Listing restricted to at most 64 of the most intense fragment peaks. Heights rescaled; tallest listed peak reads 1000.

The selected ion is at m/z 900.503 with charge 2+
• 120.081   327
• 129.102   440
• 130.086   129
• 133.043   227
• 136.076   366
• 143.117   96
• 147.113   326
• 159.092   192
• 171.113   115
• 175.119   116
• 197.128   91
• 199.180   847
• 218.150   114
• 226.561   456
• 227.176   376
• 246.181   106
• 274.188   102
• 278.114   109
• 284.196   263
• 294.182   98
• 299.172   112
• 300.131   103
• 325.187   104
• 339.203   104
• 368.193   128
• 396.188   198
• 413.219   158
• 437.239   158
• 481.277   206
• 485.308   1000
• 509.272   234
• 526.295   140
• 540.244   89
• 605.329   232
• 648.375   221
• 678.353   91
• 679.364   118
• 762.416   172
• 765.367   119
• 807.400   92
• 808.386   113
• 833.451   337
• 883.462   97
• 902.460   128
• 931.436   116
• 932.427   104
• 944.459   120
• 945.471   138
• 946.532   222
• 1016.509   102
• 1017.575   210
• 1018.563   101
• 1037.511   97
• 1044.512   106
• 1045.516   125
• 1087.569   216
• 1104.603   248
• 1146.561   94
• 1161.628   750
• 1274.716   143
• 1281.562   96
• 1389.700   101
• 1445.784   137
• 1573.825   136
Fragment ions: 147.113 y1; 218.150 y2; 485.308 y5; 648.375 y6; 762.416 y7; 833.451 y8; 946.532 y9; 1017.575 y10; 1104.603 y11; 1161.628 y12; 1274.716 y13; 1445.784 y15; 1573.825 y17; 227.176 b2; 284.196 b3; 526.295 b6; 129.102 y1-H2O; 130.086 y1-NH3; 1087.569 y11-NH3; 509.272 b6-NH3; 199.180 a2; 143.117 IG-CO internal; 171.113 IG internal; 278.114 NY internal; 299.172 LAN internal; 300.131 GAGN internal; 339.203 PGLA internal; 136.076 Imm-Y
Hits:
1. IIGAGNLGSALANYPGLAK (0.99)
Monoisotopic mass: 1798.9941 Da | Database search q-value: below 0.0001 | Cleavage: one end was not made by the enzyme

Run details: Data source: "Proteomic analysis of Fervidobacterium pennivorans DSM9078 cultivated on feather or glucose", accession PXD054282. The sample originates from Fervidobacterium pennivorans DSM 9078. Experimental condition: strain: DSM 9078; genome: CP003260. Protein digestion was performed with trypsin. The instrument was Orbitrap Exploris 480.